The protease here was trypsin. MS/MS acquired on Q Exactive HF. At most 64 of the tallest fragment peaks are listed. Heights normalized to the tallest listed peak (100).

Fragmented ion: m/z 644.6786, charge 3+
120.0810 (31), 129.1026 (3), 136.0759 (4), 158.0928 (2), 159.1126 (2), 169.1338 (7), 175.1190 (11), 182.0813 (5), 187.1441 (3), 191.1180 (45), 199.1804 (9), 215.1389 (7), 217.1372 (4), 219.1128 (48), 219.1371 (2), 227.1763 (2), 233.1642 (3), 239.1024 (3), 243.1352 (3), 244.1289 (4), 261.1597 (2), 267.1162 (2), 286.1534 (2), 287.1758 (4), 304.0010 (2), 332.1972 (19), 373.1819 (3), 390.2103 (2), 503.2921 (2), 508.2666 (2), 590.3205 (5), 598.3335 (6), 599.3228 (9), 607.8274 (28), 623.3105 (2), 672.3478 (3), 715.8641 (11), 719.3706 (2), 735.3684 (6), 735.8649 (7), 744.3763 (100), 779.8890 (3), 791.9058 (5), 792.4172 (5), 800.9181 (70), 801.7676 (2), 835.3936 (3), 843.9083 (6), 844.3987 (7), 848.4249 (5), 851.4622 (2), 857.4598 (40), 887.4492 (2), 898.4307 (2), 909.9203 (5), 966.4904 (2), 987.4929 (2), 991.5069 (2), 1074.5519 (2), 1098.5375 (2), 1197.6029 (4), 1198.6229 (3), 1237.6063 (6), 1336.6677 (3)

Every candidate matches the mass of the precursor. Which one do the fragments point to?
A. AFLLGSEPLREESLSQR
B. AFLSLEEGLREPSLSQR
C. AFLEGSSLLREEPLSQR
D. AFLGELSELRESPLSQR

It's A: AFLLGSEPLREESLSQR. Compare the matched b and y ions: 13 for A, 8 for B, 7 for C and 8 for D.

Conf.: almost certain
Peaks accounted for:
120.0810 → imm(F)
158.0928 → y1-NH3
175.1190 → y1
191.1180 → a2
199.1804 → int LL-CO
219.1128 → b2
227.1763 → int LL
233.1642 → int FL-CO
261.1597 → int FL
286.1534 → y2-NH3
332.1972 → b3
373.1819 → y3-NH3
390.2103 → y3
503.2921 → y4
590.3205 → y5
598.3335 → b11-H2O(2+)
607.8274 → y10(2+)
672.3478 → y11(2+)
715.8641 → y12(2+)
719.3706 → y6
735.3684 → y13-H2O(2+)
735.8649 → y13-NH3(2+)
744.3763 → y13(2+)
791.9058 → y14-H2O(2+)
800.9181 → y14(2+)
857.4598 → y15(2+)
987.4929 → y8-NH3